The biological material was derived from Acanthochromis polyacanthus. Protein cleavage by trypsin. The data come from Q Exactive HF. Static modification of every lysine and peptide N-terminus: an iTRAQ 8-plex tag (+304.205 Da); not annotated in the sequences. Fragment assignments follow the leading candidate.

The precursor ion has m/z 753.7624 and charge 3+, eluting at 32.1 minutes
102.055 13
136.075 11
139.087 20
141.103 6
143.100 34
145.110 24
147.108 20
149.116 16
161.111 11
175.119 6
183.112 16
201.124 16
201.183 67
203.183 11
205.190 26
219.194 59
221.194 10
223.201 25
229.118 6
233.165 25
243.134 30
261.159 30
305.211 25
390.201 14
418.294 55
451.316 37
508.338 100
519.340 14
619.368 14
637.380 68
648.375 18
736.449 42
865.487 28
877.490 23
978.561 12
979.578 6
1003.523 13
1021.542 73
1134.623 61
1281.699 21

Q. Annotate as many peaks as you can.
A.
ion	m/z
immonium E	102.055
int EV-CO	201.124
int EV	229.118
int LF-CO	233.165
int LE	243.134
int LF	261.159
tag ion	305.211
int FLE	390.201
b1	418.294
y1	451.316
y2	508.338
b2	519.340
y3-H2O	619.368
y3	637.380
b3	648.375
y4	736.449
y5	865.487
b5	877.490
y6	978.561
b7-H2O	1003.523
b7	1021.542
b8	1134.623
b9	1281.699

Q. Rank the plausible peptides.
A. ITETQSGLFLEVEGK
Reliability: 99%

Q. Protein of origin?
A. Translationally-controlled tumor protein homolog (A0A3Q1GIS5), residues 20 to 34.

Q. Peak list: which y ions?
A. y1, y2, y3, y4, y5 and y6.

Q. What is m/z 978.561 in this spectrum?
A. Ion: y6. m/z: 978.561. Corresponds to the last 6 residues (LEVEGK), charge 1+.

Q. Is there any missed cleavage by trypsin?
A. Missed cleavages: none.